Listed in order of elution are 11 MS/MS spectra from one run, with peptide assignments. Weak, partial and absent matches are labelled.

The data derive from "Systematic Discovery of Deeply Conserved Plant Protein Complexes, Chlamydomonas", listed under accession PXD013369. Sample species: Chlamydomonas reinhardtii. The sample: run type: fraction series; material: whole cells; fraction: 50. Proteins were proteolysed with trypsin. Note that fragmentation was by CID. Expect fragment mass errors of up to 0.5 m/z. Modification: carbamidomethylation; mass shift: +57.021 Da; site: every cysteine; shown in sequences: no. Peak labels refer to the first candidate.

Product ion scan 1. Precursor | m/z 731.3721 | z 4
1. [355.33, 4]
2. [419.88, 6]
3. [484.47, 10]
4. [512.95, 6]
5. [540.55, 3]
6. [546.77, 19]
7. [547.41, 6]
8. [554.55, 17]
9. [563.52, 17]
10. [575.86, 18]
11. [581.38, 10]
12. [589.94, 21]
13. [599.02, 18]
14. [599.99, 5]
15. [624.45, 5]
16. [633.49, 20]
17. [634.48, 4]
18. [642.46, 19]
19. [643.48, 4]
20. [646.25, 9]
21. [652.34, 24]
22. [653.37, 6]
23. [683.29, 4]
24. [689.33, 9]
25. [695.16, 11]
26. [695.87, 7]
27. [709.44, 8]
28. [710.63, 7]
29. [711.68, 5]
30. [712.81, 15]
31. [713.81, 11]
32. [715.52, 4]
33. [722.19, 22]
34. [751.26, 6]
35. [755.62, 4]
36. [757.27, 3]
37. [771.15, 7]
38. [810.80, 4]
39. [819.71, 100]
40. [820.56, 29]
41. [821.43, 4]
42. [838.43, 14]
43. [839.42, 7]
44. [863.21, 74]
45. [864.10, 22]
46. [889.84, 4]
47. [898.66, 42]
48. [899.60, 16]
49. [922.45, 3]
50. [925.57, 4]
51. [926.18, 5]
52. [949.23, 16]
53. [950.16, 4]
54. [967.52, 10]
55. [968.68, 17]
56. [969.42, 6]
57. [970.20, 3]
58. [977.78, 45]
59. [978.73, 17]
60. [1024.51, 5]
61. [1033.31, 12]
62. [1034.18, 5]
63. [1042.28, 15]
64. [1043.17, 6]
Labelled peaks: 771.15 is y16(2+); 819.71 is y17(2+) +P; 546.77 is y17(3+); 863.21 is y18(2+) +S; 575.86 is y18(3+); 898.66 is y19(2+) +A; 949.23 is y20(2+) +T; 977.78 is y21(2+) +G; 1042.28 is y22(2+) +E; 695.16 is y22(3+); 581.38 is b7; 652.34 is b8 +A; 709.44 is b9 +G; 838.43 is b10 +E; 967.52 is b11 +E; 484.47 is b11(2+); 1024.51 is b12 +G; 563.52 is b13(2+) +T; 599.02 is b14(2+) +A; 642.46 is b15(2+) +S; 968.68 is y21-H2O(2+); 653.37 is b8 M+1; 839.42 is b10 M+1
Best hit: RPGAGAAAGEEGTASPGGTTPSRPRPGASTAK with an M+2 precursor, very strong

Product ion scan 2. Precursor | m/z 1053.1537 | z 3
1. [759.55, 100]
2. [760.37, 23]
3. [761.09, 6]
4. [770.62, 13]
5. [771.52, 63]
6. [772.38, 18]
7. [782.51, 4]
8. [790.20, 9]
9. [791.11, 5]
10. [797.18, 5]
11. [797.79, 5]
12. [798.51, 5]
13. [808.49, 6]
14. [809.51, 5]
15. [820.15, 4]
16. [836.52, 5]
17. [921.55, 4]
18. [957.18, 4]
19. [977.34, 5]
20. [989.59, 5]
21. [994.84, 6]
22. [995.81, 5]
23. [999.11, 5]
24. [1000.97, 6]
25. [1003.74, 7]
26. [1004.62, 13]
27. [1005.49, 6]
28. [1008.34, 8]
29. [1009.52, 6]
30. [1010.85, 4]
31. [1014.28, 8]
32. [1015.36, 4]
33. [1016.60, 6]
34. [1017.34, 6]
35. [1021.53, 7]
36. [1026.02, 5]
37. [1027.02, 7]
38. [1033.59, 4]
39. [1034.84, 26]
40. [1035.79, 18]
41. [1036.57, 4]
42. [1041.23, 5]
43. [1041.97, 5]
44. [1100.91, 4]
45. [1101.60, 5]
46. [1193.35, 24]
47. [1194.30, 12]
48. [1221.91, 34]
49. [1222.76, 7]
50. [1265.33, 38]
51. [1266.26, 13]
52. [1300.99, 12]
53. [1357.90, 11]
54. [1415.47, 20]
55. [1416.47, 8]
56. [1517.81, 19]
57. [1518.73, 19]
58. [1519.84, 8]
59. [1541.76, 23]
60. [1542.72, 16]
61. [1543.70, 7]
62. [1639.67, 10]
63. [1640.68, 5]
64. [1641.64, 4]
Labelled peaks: 759.55 is y8; 836.52 is y18(2+); 921.55 is y20(2+) +GL; 1014.28 is y22(2+) +GQ; 1193.35 is y26(2+); 1221.91 is y27(2+) +G; 1265.33 is y28(2+) +S; 1300.99 is y29(2+) +A; 1357.90 is y30(2+) +N; 1415.47 is y31(2+) +D; 760.37 is y8 M+1
Best hit: SAAVDNASGPSSSGQGLSTSSSTSSTSSGPGASKR, strong

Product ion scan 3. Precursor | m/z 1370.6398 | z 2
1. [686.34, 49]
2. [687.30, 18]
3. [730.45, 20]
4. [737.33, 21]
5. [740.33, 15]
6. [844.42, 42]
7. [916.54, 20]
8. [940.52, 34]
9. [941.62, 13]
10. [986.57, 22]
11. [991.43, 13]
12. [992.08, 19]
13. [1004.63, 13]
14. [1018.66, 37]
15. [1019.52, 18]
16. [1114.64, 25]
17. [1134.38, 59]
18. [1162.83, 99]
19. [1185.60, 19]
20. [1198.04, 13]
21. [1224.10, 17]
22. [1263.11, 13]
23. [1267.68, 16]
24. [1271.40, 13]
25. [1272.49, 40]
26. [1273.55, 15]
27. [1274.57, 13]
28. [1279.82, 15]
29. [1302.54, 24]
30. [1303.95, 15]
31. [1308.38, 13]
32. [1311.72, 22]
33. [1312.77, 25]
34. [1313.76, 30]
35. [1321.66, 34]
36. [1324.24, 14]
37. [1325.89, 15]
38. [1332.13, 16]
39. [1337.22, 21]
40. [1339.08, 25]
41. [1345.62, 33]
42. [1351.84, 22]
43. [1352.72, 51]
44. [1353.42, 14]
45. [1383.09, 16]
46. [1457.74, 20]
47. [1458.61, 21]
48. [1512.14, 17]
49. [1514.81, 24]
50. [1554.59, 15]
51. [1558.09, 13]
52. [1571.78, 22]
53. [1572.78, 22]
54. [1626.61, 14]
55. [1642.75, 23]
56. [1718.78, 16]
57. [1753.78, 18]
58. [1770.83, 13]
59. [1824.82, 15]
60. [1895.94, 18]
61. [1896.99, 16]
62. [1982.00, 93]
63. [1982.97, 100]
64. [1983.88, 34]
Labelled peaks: 686.34 is y8; 844.42 is y10 +GT; 986.57 is y12 +AA; 1114.64 is y14 +GA; 1185.60 is y15 +A; 1313.76 is y17 +GA; 1457.74 is y19 +GS; 1514.81 is y20 +G; 1571.78 is y21 +G; 1642.75 is y22 +A; 1770.83 is y24 +GA; 1982.00 is y27 +PGG; 991.43 is y27(2+); 1134.38 is y30(2+) +PST; 1162.83 is y31(2+) +G; 1198.04 is y32(2+) +A; 1554.59 is b21; 1753.78 is b24 +AGA; 1824.82 is b25 +A; 1895.94 is b26 +A; 740.33 is b9-H2O; 1321.66 is b18-H2O; 730.45 is a9; 687.30 is y8 M+1; 1458.61 is y19 M+1; 1572.78 is y21 M+1; 1896.99 is b26 M+1; 1982.97 is y27 M+1
Best hit: ASDAAGPSTPGGGAAGGGSGAAGAAAGTPGSAAAGR with an M+1 precursor, strong

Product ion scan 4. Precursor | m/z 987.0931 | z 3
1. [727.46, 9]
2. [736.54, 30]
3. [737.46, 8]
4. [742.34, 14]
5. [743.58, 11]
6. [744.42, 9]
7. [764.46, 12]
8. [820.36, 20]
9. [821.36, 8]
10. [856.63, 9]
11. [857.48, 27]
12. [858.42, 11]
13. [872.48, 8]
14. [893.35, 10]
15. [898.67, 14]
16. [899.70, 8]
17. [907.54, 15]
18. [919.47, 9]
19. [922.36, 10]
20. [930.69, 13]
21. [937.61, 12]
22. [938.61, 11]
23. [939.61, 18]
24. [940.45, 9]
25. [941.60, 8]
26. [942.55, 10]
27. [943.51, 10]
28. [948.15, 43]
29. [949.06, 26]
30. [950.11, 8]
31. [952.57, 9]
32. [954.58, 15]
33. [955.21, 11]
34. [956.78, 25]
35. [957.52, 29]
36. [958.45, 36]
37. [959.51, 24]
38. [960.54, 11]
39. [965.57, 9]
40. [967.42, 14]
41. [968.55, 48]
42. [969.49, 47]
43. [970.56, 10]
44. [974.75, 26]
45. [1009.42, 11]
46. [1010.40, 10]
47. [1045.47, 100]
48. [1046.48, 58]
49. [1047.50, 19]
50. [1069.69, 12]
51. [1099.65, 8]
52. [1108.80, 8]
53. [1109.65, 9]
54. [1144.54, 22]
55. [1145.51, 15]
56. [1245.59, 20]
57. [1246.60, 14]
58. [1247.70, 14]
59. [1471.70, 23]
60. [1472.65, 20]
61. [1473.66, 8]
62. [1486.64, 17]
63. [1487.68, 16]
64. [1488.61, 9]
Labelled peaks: 742.34 is y6; 857.48 is y7 +D; 958.45 is y8 +T; 1045.47 is y9 +S; 1144.54 is y10 +V; 1245.59 is y11 +T; 1471.70 is y13 +PE; 736.54 is y13(2+); 930.69 is y16(2+) +NCN; 1069.69 is y18(2+) +M[Oxidation]M; 820.36 is b7; 967.42 is b8 +M[Oxidation]; 1486.64 is b12; 907.54 is b15(2+) +PET; 1108.80 is b19(2+); 948.15 is b16-H2O(2+); 1099.65 is b19-H2O(2+); 821.36 is b7 M+1; 858.42 is y7 M+1; 959.51 is y8 M+1; 1046.48 is y9 M+1; 1145.51 is y10 M+1; 1246.60 is y11 M+1; 1472.65 is y13 M+1; 1487.68 is b12 M+1
Best hit: KQGYETIM[Oxidation]MNCNPETVSTDYDTSTR with an M+2 precursor, moderate; alternatively KQGYETIMM[Oxidation]NCNPETVSTDYDTSTR with an M+2 precursor, very weak
The doubt is over which residue is modified.

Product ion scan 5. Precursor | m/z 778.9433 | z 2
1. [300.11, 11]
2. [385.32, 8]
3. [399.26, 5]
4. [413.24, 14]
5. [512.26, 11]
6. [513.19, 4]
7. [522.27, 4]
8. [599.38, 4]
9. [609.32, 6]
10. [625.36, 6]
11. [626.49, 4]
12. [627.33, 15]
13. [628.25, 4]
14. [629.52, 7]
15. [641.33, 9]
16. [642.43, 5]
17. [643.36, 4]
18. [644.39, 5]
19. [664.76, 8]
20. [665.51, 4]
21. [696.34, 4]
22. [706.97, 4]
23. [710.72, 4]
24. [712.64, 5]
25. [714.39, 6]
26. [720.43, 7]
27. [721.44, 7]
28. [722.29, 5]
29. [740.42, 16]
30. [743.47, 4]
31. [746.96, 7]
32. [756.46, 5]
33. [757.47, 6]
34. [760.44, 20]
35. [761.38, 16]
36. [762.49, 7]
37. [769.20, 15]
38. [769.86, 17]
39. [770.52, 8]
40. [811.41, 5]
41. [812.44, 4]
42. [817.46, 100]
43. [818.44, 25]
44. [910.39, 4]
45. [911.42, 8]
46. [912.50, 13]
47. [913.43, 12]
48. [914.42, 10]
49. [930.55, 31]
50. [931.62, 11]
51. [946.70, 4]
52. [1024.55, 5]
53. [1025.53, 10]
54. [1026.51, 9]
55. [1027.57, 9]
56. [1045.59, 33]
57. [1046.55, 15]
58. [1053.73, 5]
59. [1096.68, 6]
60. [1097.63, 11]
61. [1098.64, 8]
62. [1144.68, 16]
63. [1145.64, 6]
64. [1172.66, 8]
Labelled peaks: 522.27 is y4; 720.43 is y6 +PT; 817.46 is y7 +P; 930.55 is y8 +L; 1045.59 is y9 +D; 1144.68 is y10 +V; 629.52 is y11(2+) +L; 300.11 is b3 +DIA; 413.24 is b4 +L; 512.26 is b5 +V; 627.33 is b6 +D; 740.42 is b7 +L; 1172.66 is b11; 912.50 is y8-H2O; 1027.57 is y9-H2O; 609.32 is b6-H2O; 599.38 is a6; 769.86 is parent-H2O(2+); 513.19 is b5 M+1; 628.25 is b6 M+1; 818.44 is y7 M+1; 931.62 is y8 M+1; 1046.55 is y9 M+1; 1145.64 is y10 M+1
Best hit: DIALVDLPPTHPIR, very strong

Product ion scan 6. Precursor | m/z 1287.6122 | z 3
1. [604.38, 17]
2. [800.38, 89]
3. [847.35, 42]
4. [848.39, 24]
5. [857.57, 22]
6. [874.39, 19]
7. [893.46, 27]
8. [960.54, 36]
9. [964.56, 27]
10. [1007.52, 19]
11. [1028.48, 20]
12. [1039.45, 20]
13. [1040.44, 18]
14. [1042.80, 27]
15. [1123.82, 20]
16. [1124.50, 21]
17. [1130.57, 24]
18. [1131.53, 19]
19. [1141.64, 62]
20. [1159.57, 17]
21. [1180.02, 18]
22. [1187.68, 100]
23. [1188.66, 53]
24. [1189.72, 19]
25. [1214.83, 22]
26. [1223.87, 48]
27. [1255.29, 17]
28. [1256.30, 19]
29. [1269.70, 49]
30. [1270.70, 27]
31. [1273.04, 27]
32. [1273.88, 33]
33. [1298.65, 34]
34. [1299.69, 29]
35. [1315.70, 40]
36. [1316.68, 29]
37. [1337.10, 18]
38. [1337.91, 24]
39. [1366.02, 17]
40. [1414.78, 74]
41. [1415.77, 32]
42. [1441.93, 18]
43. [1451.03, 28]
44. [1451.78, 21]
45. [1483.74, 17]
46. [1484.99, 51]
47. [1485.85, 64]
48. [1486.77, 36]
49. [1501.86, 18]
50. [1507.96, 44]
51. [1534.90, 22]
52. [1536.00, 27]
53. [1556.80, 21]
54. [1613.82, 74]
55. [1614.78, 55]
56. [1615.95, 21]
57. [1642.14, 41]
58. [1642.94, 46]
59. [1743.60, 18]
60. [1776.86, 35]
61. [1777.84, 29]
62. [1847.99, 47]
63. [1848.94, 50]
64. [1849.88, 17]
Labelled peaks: none
Best hit: none found

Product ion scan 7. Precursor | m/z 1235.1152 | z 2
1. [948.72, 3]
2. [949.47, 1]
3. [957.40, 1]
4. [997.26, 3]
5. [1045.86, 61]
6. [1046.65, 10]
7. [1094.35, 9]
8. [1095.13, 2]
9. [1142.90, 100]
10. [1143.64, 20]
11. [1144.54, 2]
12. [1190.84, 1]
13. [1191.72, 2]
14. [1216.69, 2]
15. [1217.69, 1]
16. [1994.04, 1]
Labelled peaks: 1143.64 is y13; 948.72 is y20(2+); 997.26 is y21(2+) +P; 1045.86 is y22(2+) +P; 1094.35 is y23(2+) +P; 1142.90 is y24(2+) +P; 1144.54 is y13 M+1
Best hit: SPPPPPPPSSPWTAAAAAAAEAAEAR with an M+1 precursor, strong

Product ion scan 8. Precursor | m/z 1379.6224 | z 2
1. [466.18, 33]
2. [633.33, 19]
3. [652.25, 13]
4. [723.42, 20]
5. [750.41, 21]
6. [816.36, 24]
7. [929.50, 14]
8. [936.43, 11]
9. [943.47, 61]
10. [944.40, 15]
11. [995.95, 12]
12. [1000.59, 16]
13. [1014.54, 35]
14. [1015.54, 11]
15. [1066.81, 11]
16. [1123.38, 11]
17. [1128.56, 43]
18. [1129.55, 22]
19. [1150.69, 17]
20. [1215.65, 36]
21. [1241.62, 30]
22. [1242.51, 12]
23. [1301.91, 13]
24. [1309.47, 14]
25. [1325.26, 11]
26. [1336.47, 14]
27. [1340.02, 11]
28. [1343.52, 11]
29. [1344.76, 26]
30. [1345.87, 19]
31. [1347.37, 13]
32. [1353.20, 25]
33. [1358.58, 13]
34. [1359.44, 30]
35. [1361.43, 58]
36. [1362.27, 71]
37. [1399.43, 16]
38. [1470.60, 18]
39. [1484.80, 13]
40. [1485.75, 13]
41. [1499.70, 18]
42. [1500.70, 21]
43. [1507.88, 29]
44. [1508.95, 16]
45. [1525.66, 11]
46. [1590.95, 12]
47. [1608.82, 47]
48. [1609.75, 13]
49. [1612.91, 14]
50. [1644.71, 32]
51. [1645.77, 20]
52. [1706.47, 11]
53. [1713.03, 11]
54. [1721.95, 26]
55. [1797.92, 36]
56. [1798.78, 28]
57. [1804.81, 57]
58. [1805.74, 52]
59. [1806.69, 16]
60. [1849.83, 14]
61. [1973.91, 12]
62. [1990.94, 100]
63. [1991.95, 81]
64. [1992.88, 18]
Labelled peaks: 466.18 is y4; 652.25 is y6 +AD; 723.42 is y7 +A; 943.47 is y9 +GY; 1014.54 is y10 +A; 1128.56 is y11 +N; 1241.62 is y12 +L; 1484.80 is y14 +NE; 1644.71 is y15 +C; 1804.81 is y16 +C; 1990.94 is y17 +W; 995.95 is y17(2+); 1973.91 is y17-NH3; 750.41 is b7-NH3; 936.43 is b8-NH3; 1499.70 is b12-NH3; 944.40 is y9 M+1; 1015.54 is y10 M+1; 1129.55 is y11 M+1; 1242.51 is y12 M+1; 1485.75 is y14 M+1; 1500.70 is b12-NH3 M+1; 1645.77 is y15 M+1; 1805.74 is y16 M+1; 1991.95 is y17 M+1
Best hit: QPELSLVWCCNELNAGYAADGYAR with an M+1 precursor, moderate; alternatively QPELSLVWCCN[Deamidated]ELNAGYAADGYAR, very weak
A deamidated peptide is hard to tell from a heavier isotope of the unmodified one.

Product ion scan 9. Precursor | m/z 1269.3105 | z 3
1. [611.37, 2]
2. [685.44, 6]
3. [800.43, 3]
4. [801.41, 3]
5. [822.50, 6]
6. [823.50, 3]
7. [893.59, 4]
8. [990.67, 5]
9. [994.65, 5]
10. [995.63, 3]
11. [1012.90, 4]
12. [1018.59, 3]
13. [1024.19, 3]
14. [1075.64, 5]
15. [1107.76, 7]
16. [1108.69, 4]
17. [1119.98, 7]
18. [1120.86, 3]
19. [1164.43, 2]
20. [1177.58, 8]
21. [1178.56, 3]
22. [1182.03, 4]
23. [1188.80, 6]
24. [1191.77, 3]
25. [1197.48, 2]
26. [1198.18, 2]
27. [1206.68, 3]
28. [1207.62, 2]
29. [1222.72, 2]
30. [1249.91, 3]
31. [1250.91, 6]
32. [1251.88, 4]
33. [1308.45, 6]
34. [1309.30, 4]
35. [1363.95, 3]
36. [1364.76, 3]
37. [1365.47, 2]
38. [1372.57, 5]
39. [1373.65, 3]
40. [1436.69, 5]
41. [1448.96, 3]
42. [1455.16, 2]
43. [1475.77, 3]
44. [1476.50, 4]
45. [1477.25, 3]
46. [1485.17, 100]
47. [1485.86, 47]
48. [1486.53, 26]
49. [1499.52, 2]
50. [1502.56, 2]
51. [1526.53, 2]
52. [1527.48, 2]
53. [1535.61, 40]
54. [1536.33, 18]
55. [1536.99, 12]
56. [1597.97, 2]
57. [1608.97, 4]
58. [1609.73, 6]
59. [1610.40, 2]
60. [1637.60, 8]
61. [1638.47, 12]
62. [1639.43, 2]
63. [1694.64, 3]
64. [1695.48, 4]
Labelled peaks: 685.44 is y6; 822.50 is y7 +H; 893.59 is y8 +A; 994.65 is y9 +T; 1107.76 is y10 +L; 1206.68 is y11 +V; 1448.96 is y13 +EL; 1177.58 is y21(2+); 1485.17 is y26(2+); 1535.61 is y27(2+) +T; 1637.60 is y29(2+) +GF; 1188.80 is y11-H2O; 823.50 is y7 M+1; 995.63 is y9 M+1; 1108.69 is y10 M+1; 1207.62 is y11 M+1
Best hit: LTTTNGFTPQQVYDTLCSQ[Deamidated]TVELVLTAHPTQALR with an M+1 precursor, moderate; alternatively LTTTN[Deamidated]GFTPQQVYDTLCSQTVELVLTAHPTQALR with an M+1 precursor, very weak

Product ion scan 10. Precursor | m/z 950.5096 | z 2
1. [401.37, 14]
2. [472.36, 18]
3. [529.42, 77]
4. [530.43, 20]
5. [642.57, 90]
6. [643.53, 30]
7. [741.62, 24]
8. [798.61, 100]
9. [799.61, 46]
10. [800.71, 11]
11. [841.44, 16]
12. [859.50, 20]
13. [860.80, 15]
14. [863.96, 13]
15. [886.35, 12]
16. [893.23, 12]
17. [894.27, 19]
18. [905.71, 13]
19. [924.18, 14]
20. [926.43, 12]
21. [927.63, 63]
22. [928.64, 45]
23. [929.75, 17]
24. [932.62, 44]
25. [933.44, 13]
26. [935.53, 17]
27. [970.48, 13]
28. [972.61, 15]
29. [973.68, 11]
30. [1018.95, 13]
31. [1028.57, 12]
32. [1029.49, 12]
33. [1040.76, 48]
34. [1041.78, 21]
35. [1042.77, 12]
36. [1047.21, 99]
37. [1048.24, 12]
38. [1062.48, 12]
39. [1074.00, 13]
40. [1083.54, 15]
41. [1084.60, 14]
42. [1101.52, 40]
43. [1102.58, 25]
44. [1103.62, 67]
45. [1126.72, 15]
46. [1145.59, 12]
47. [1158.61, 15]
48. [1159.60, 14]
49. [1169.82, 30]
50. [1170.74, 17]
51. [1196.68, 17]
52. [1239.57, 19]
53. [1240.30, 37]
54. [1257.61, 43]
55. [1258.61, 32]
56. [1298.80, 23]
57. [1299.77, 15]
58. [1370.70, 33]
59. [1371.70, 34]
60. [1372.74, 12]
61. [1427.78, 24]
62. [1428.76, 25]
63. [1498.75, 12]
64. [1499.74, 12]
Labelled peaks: 401.37 is y3 +LLR; 529.42 is y5 +GA; 642.57 is y6 +L; 741.62 is y7 +V; 798.61 is y8 +G; 927.63 is y9 +E; 1040.76 is y10 +L; 1169.82 is y11 +E; 1298.80 is y12 +E; 859.50 is b8; 972.61 is b9 +L; 1101.52 is b10 +E; 1158.61 is b11 +G; 1257.61 is b12 +V; 1370.70 is b13 +L; 1498.75 is b15 +GA; 841.44 is b8-H2O; 1083.54 is b10-H2O; 1239.57 is b12-H2O; 472.36 is b5 or y4; 1427.78 is b14 or y13; 530.43 is y5 M+1; 643.53 is y6 M+1; 799.61 is y8 M+1; 928.64 is y9 M+1; 973.68 is b9 M+1; 1041.78 is y10 M+1; 1102.58 is b10 M+1; 1170.74 is y11 M+1; 1258.61 is b12 M+1; 1299.77 is y12 M+1; 1371.70 is b13 M+1; 1499.74 is b15 M+1
Best hit: LSAAEEEELEGVLGALLR with an M+1 precursor, very strong

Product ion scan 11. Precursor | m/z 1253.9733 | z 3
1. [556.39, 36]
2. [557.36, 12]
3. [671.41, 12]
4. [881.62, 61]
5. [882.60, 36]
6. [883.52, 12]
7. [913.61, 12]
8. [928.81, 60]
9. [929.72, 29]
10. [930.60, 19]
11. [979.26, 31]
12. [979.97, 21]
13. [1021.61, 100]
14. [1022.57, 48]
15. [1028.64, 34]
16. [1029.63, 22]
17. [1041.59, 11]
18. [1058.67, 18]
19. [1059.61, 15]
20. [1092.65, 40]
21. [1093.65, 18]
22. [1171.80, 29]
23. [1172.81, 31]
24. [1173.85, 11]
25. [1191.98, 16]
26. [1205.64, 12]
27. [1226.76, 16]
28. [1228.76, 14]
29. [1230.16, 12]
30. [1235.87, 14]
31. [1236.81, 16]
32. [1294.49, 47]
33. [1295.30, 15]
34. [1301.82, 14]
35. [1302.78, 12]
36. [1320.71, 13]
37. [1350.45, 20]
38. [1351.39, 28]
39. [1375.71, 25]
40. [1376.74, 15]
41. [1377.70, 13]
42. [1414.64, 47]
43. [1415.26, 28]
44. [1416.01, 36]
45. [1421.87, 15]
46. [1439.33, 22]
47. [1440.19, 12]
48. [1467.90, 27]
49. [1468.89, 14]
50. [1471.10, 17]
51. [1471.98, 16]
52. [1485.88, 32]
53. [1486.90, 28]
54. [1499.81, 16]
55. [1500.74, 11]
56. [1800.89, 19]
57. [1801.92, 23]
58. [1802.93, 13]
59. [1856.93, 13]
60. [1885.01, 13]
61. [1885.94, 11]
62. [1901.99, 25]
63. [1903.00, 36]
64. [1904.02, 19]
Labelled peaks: 556.39 is y5; 671.41 is y6 +D; 881.62 is y8 +PL; 1028.64 is y9 +F; 1375.71 is y12 +MSE; 1856.93 is y17; 928.81 is y17(2+); 979.26 is y18(2+) +T; 1236.81 is y23(2+); 1294.49 is y24(2+) +D; 1414.64 is y27(2+) +GAI; 1058.67 is b10; 1171.80 is b11 +I; 1800.89 is b17; 1901.99 is b18 +T; 1439.33 is b27(2+); 1226.76 is y11-H2O; 913.61 is b8-NH3; 1041.59 is b10-NH3; 1499.81 is b14-NH3; 1885.01 is b18-NH3; 557.36 is y5 M+1; 882.60 is y8 M+1; 1029.63 is y9 M+1; 1376.74 is y12 M+1; 1500.74 is b14-NH3 M+1; 1801.92 is b17 M+1; 1885.94 is b18-NH3 M+1
Best hit: ALELLNYLGAIDDDGNLTPVGN[Deamidated]IMSEFPLDPQLAK with an M+2 precursor, weak; alternatively ALELLNYLGAIDDDGN[Deamidated]LTPVGNIMSEFPLDPQLAK with an M+2 precursor, weak